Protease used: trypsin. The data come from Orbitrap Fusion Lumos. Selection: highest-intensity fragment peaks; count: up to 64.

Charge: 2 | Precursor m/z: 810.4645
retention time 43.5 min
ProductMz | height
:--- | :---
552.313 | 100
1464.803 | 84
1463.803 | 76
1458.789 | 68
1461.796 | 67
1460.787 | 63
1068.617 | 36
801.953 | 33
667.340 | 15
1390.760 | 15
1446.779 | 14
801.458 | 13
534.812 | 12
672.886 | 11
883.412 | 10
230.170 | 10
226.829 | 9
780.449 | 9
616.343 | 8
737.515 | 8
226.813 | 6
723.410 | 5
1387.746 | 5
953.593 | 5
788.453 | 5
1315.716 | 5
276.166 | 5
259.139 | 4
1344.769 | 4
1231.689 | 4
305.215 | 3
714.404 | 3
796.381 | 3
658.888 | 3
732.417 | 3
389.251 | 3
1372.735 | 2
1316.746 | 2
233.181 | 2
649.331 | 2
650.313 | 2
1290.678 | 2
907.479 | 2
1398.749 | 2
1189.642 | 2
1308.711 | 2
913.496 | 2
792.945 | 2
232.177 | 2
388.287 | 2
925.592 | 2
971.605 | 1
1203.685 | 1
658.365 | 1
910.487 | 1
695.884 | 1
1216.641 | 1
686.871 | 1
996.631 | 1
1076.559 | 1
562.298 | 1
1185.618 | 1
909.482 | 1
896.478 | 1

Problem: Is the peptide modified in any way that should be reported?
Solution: Yes, a TMTpro tag on the N-terminus and a TMTpro tag on K1.

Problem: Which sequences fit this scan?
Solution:
1. (tmtpro)-K(tmtpro)SEDYLTR (confidence 99%)

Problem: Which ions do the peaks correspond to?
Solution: 259.139 y2-NH3, 276.166 y2, 305.215 intact tag, 389.251 y3, 534.812 b4^2, 552.313 y4, 616.343 b5^2, 649.331 y5-H2O, 650.313 y5-NH3, 667.340 y5, 672.886 b6^2, 714.404 b7-H2O^2, 723.410 b7^2, 737.515 b1, 796.381 y6, 801.458 precursor-H2O^2, 801.953 precursor-NH3^2, 883.412 y7, 925.592 a3, 953.593 b3, 1068.617 b4, 1203.685 a5, 1231.689 b5, 1344.769 b6

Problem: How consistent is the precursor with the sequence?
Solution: Calculated m/z 810.4661 implies an error of -1.9 ppm.

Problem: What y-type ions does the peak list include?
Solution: y2, y3, y4, y5, y6 and y7.

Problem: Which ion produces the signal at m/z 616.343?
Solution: That's b5^2 at m/z 616.343, in other words the first 5 residues (KSEDY), charge 2+.

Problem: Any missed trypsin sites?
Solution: missed=1; after K1.